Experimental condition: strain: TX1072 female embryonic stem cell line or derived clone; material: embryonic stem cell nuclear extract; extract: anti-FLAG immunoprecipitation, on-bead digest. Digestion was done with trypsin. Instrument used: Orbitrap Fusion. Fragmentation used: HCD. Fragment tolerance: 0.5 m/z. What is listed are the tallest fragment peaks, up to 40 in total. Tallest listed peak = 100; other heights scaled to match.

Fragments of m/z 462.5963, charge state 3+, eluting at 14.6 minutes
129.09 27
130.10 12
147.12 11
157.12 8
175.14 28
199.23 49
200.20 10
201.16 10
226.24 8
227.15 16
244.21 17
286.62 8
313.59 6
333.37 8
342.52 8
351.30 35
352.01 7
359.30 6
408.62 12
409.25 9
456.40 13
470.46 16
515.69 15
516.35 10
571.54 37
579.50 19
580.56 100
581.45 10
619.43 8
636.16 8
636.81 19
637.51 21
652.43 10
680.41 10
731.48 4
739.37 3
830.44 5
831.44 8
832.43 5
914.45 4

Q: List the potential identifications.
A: SRLSLQESQLPK
Assignment confidence: highly likely, 90%
Also possible: n/a

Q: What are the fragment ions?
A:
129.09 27 y(1)-H2O
130.10 12 unknown
147.12 11 y(1)
157.12 8 unknown
175.14 28 unknown
199.23 49 unknown
200.20 10 unknown
201.16 10 unknown
226.24 8 unknown
227.15 16 b(2)-NH3 or y(2)-NH3
244.21 17 y(2) or b(2)
286.62 8 y(5)^2+
313.59 6 unknown
333.37 8 unknown
342.52 8 unknown
351.30 35 y(6)^2+
352.01 7 unknown
359.30 6 unknown
408.62 12 unknown
409.25 9 unknown
456.40 13 unknown
470.46 16 unknown
515.69 15 y(9)^2+ or b(9)^2+
516.35 10 unknown
571.54 37 y(10)^2+ or b(10)^2+
579.50 19 unknown
580.56 100 unknown
581.45 10 unknown
619.43 8 unknown
636.16 8 unknown
636.81 19 unknown
637.51 21 unknown
652.43 10 unknown
680.41 10 unknown
731.48 4 unknown
739.37 3 unknown
830.44 5 unknown
831.44 8 unknown
832.43 5 unknown
914.45 4 unknown

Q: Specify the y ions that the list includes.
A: y1, y5 and y6.